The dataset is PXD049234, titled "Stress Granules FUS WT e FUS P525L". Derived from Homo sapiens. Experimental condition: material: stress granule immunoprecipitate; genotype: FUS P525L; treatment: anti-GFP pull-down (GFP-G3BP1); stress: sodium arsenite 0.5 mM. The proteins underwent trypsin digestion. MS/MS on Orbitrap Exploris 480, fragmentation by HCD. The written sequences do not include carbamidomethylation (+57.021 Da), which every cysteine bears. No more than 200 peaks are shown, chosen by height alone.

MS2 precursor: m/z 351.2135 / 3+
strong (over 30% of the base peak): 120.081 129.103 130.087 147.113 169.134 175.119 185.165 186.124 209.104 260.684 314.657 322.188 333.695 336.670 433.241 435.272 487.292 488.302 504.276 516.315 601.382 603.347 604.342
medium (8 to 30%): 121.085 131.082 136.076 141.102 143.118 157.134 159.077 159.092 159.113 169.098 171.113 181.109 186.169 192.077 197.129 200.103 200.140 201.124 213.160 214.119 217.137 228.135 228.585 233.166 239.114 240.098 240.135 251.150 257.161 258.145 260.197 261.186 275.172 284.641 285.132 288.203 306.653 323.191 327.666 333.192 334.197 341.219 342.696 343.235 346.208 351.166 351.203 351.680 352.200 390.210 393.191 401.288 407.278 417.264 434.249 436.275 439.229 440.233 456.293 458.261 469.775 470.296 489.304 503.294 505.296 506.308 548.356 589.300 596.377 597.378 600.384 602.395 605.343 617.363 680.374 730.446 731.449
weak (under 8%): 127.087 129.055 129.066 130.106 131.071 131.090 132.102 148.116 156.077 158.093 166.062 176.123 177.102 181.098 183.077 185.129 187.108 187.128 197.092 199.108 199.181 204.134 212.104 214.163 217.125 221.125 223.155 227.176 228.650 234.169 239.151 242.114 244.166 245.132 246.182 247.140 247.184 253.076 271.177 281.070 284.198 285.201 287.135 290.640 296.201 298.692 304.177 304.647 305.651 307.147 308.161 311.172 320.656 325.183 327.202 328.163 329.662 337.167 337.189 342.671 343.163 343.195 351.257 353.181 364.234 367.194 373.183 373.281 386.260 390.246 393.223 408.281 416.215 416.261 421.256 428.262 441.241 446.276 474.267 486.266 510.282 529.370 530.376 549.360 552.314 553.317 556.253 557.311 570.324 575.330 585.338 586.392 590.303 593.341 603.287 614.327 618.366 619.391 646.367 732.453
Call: LAHLLASAQK (99%)
Molecular formula: C47H82N14O13
Calculated mass: 1050.6186 Da
Error: +0.1 ppm
Explained intensity: 27%
Bond coverage: 9 of 9
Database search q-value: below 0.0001
Organism: Homo sapiens
Observed mass: 1050.619 Da
Stretches of unproven order: none
Ions assigned: y1-18 at 129.10; y1-17 at 130.09; y1-18 isotope at 130.11; y1 at 147.11; y1 isotope at 148.12; a2 at 157.13; b2 at 185.13; y4^2 at 217.13; y2-18 at 257.16; y2-17 at 258.15; y2 at 275.17; internal SAQ at 287.14; b3-18 at 304.18; b3 at 322.19; b3 isotope at 323.19; y3 at 346.21; internal HLL at 364.23; a4 at 407.28; a4 isotope at 408.28; y4-17 at 416.22; b4-18 at 417.26; y4 at 433.24; y4 isotope at 434.25; b4 at 435.27; b4 isotope at 436.28; y9^2 at 469.78; y5-18 at 486.27; y5 at 504.28; b5 at 548.36; b5 isotope at 549.36; b6-18 at 601.38; y6 at 617.36; y6 isotope at 618.37; b6 at 619.39; y7 at 730.45; y7 isotope at 731.45; y7 2nd isotope at 732.45